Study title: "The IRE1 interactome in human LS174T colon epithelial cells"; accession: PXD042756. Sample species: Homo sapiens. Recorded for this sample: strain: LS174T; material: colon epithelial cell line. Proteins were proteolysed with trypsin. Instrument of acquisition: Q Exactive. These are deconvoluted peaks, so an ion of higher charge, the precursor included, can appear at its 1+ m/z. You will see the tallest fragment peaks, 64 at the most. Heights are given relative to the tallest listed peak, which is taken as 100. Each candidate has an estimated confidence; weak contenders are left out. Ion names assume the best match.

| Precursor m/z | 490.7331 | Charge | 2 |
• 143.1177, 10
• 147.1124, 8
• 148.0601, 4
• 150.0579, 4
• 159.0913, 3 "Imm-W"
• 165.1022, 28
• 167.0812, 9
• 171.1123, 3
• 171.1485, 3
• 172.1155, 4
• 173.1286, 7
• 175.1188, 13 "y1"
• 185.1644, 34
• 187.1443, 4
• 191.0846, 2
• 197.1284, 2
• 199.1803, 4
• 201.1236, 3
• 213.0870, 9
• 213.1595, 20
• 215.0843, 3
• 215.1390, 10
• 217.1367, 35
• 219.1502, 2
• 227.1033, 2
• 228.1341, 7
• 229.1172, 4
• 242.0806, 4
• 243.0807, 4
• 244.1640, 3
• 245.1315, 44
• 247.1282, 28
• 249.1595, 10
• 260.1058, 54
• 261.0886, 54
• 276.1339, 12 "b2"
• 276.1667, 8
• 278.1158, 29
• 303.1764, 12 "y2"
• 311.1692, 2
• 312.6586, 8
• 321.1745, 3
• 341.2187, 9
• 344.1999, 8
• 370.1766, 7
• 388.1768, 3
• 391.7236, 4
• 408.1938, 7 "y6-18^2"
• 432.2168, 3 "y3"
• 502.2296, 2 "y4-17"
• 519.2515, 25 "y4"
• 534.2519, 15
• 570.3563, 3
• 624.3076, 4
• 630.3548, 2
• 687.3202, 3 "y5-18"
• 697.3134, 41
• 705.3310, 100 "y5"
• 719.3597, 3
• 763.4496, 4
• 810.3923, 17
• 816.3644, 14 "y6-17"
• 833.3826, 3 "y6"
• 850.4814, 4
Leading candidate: FQWSEQR
Match probability: 0.99
Mods: none; Monoisotopic mass: 979.4512 Da; Precursor mass error: +0.5 ppm; Protein's organism: Homo sapiens; Precursor neutral mass: 979.452 Da; Peptide ends: one end was not made by the enzyme; Stretches of unproven order: none